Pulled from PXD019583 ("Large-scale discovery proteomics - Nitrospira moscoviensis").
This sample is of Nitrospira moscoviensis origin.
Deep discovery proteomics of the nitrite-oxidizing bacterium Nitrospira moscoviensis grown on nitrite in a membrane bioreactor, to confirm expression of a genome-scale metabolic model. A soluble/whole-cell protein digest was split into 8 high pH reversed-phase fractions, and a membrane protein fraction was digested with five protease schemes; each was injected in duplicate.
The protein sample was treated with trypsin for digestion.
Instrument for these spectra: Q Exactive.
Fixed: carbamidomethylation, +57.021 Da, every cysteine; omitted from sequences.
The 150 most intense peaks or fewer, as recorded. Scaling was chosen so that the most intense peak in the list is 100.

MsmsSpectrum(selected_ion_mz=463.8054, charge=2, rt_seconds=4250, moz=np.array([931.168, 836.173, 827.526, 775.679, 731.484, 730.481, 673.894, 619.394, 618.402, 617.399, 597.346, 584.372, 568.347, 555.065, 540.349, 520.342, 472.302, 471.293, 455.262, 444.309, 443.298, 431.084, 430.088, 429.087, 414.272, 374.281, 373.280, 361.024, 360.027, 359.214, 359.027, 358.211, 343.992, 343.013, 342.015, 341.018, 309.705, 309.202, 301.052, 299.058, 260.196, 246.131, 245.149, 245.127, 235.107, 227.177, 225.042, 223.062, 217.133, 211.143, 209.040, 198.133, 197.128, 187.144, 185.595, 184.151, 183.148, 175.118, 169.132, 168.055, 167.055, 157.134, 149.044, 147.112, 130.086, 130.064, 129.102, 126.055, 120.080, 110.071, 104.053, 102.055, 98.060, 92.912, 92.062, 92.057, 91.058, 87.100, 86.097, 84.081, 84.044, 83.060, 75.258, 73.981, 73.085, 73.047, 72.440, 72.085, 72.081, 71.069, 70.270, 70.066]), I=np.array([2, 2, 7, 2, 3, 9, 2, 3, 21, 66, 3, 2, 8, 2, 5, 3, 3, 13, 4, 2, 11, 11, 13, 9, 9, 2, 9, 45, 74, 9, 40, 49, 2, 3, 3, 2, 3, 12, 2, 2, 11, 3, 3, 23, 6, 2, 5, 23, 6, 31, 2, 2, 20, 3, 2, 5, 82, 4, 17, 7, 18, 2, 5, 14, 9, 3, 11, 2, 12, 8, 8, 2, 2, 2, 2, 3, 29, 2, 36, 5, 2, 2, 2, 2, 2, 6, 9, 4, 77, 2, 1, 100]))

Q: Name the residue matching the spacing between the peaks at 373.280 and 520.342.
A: Taking the difference yields 147.062, in agreement with phenylalanine (F), residue mass 147.068.

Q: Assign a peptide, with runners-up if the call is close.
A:
  VPLPFLIK (confidence 0.99)

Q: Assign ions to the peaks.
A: 70.066 immonium P, 71.069 immonium P M+1, 72.081 immonium V, 84.081 immonium K-NH3, 86.097 immonium L/I, 87.100 immonium L/I M+1, 120.080 immonium F, 129.102 y1-H2O, 130.086 y1-NH3, 147.112 y1, 169.132 a2, 197.128 b2, 198.133 b2 M+1, 260.196 y2, 309.202 y5(2+), 309.705 y5(2+) M+1, 358.211 int. LPF, 359.214 int. LPF M+1, 373.280 y3, 374.281 y3 M+1, 414.272 y7(2+), 455.262 int. PLPF, 471.293 int. LPFL, 520.342 y4, 568.347 int. PLPFL, 617.399 y5, 618.402 y5 M+1, 730.481 y6, 731.484 y6 M+1, 827.526 y7